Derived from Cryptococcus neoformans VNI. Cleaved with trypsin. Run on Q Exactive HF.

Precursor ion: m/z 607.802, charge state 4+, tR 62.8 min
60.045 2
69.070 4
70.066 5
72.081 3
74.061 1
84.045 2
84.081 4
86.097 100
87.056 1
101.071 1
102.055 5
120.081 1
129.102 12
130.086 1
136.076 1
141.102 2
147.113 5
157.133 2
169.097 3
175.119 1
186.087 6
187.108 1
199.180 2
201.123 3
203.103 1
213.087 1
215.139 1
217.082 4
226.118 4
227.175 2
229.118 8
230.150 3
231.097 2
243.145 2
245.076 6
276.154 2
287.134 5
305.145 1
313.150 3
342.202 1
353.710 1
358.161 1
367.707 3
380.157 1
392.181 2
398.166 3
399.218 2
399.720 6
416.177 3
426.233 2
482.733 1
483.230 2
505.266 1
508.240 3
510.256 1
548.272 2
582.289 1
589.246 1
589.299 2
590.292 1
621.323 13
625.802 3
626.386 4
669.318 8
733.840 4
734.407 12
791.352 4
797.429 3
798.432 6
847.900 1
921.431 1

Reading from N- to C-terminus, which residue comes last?
K, that is, lysine.

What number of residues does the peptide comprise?
Its length is 21 residues.

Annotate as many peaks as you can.
m/z 147.113: y1
m/z 74.061: y1(2+)
m/z 276.154: y2
m/z 510.256: y4
m/z 921.431: y8
m/z 582.289: y10(2+)
m/z 625.802: y11(2+)
m/z 669.318: y12(2+)
m/z 733.840: y13(2+)
m/z 791.352: y14(2+)
m/z 847.900: y15(2+)
m/z 230.150: b2
m/z 508.240: b4
m/z 621.323: b5
m/z 734.407: b6
m/z 367.707: b6(2+)
m/z 129.102: y1-H2O
m/z 130.086: y1-NH3
m/z 199.180: internal II-CO
m/z 201.123: internal DI-CO
m/z 217.082: internal ES
m/z 227.175: internal II
m/z 229.118: internal DI
m/z 243.145: internal NK
m/z 245.076: internal DE
m/z 342.202: internal DII
m/z 358.161: internal IDE
m/z 392.181: internal YDI
m/z 505.266: internal YDII
m/z 60.045: imm S
m/z 70.066: imm P
m/z 84.045: imm E-H2O
m/z 84.081: imm K-NH3
m/z 86.097: imm L/I
m/z 87.056: imm N
m/z 101.071: imm Q
m/z 102.055: imm E
m/z 120.081: imm F
m/z 136.076: imm Y

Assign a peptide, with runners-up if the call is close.
1. TKYDIIIDESSNKPGEQSFEK | 0.99

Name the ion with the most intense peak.
The ion at m/z 86.097 is imm L/I, corresponding to the immonium ion of leucine or isoleucine.

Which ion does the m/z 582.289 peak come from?
That's y10(2+) at m/z 582.289, in other words the last 10 residues (NKPGEQSFEK), charge 2+.

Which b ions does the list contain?
b2, b4, b5 and b6.

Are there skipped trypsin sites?
The sequence shows 1: after K2.